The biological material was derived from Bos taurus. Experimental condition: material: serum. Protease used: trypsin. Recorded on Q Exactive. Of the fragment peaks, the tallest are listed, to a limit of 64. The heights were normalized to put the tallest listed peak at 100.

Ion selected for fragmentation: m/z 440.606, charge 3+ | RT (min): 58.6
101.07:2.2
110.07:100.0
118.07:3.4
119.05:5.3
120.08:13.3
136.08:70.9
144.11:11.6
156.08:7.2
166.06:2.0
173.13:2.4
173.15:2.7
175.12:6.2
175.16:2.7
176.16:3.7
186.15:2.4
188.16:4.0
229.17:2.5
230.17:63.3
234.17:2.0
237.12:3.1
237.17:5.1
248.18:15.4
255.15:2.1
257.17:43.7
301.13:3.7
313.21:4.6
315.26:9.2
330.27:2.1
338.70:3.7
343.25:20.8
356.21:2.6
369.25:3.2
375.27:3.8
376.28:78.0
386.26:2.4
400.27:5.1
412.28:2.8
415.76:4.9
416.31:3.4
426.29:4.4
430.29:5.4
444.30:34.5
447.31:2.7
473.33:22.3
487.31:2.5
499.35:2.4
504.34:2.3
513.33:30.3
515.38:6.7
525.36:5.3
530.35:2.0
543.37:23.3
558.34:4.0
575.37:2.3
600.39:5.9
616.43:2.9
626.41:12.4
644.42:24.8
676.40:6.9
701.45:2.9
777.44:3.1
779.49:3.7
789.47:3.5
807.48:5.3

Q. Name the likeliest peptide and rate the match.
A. [+229.1629]-LTVTYHK[+229.1629] (prob. 0.99)

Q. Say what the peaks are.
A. imm H (110.07); y1 (376.28); imm Y (136.08); tag ion (230.17); y2++ (257.17); b2 (444.30); y2 (513.33); b4 (644.42); b3 (543.37); b1 (343.25); b4-H2O (626.41); a1 (315.26); y3 (676.40); a3 (515.38); b5 (807.48); b3-H2O (525.36); b2-H2O (426.29); y3++ (338.70); int. YH (301.13); a5 (779.49); b5-H2O (789.47); a2 (416.31); y4 (777.44)

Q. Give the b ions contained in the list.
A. b1, b2, b3, b4 and b5.